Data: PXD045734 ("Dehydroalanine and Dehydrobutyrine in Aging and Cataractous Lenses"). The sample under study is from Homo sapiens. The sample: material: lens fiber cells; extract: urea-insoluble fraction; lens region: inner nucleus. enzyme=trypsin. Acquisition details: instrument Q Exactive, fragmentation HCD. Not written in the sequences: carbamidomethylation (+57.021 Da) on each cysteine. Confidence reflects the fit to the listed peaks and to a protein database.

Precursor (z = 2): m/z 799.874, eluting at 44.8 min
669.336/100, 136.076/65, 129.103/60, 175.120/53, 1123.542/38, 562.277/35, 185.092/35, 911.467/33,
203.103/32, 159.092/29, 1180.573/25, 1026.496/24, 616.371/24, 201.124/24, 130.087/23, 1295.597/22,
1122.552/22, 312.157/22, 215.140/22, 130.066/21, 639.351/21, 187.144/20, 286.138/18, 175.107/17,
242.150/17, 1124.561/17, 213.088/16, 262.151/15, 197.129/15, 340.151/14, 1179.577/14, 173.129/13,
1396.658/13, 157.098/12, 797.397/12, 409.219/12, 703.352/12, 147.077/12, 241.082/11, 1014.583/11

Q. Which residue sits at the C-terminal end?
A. R, that is, arginine.

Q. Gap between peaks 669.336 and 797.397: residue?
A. For a gap of 128.061, the match is glutamine (Q), with residue mass 128.059.

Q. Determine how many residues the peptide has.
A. Length: 13 residues.

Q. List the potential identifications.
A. TTDCPNLQPYFSR (very high, 99%)

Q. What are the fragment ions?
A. y1 (175.12); y2 (262.15); y3 (409.22); y5 (669.34); y6 (797.40); b2 (203.10); b2-H2O (185.09); a2 (175.11); immonium Y (136.08)